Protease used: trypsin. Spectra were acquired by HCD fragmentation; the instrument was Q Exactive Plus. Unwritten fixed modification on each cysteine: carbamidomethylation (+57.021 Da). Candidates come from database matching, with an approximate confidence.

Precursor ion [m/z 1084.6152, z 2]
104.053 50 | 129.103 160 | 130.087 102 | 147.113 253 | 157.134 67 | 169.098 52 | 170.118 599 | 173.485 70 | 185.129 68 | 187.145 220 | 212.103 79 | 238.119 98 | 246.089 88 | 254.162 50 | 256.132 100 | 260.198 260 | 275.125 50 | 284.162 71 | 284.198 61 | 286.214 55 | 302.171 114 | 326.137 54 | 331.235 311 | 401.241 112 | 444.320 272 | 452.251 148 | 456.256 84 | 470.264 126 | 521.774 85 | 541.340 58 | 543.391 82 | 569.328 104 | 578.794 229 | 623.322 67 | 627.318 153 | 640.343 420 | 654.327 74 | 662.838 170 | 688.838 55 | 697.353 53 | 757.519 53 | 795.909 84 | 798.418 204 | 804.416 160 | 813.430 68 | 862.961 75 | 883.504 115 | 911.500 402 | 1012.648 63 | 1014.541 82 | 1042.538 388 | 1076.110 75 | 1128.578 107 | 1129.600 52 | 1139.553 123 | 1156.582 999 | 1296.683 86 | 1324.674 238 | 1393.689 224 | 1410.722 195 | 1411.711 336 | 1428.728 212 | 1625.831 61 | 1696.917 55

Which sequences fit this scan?
RPISADSAIMNPASK(hib)VIALK
Assignment confidence: probable, 90%

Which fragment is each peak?
immonium M 104.05
y1-H2O+ 129.10
y1-NH3+ 130.09
y1+ 147.11
internal AI-CO 157.13
internal PA 169.10
internal AI 185.13
internal NP 212.10
internal PAS-H2O 238.12
internal MN 246.09
b2+ 254.16
internal PAS 256.13
y2+ 260.20
internal SK(hib)-H2O 284.16
internal VIA 284.20
internal SK(hib) 302.17
y3+ 331.24
internal SK(hib)V 401.24
y4+ 444.32
internal PASK(hib) 470.26
b10++ 521.77
y5+ 543.39
internal PASK(hib)V 569.33
b11++ 578.79
b6-NH3+ 623.32
b12++ 627.32
b6+ 640.34
b13-NH3++ 654.33
b13++ 662.84
b14-H2O++ 697.35
y6+ 757.52
b8+ 798.42
b15-H2O++ 804.42
b15++ 813.43
b16++ 862.96
a9+ 883.50
b9+ 911.50
y9+ 1012.65
a10+ 1014.54
b10+ 1042.54
precursor-NH3++ 1076.11
b11-NH3+ 1139.55
b11+ 1156.58
a13+ 1296.68
b13+ 1324.67
b14-H2O+ 1393.69
b14+ 1411.71
b15+ 1625.83
y16-H2O+ 1696.92

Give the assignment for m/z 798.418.
At m/z 798.418 the ion is b8+, which denotes the first 8 residues (RPISADSA), charge 1+.

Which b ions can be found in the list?
b2, b6, b8, b9, b10, b11, b12, b13, b14, b15 and b16.

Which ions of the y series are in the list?
y1, y2, y3, y4, y5, y6 and y9.